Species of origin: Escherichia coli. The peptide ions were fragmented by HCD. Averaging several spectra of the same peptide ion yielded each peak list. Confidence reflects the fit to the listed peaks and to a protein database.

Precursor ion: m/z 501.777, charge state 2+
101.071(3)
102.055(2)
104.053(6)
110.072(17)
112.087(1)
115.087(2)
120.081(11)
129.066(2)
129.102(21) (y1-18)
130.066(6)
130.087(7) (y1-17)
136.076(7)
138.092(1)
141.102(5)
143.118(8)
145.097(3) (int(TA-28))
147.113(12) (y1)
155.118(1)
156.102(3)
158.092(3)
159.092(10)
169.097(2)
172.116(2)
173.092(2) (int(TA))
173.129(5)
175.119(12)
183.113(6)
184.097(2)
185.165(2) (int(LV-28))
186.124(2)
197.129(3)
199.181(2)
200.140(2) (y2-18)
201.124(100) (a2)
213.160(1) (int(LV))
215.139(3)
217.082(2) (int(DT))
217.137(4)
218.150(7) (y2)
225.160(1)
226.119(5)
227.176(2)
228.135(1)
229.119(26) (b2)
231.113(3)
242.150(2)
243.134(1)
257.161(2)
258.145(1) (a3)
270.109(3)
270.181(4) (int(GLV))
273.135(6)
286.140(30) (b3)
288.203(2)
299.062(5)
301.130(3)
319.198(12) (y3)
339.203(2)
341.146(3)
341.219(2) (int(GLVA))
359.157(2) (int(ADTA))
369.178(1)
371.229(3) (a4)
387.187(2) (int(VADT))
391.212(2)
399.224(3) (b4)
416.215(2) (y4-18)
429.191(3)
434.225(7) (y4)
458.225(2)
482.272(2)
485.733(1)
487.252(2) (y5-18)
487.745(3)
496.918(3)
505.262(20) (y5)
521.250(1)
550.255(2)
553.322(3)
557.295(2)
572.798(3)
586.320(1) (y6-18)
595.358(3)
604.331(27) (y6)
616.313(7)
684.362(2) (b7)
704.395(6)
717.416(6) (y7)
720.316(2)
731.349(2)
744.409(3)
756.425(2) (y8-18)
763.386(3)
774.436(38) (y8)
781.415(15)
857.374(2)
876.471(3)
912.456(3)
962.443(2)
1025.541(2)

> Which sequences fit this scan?
DLGLVADTAK [99%]

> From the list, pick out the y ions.
y1, y2, y3, y4, y5, y6, y7 and y8.

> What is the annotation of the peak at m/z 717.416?
m/z 717.416, ion y7, the last 7 residues (LVADTAK), charge 1+.

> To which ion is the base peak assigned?
At m/z 201.124: a2, corresponding to the first 2 residues (DL), charge 1+, minus CO.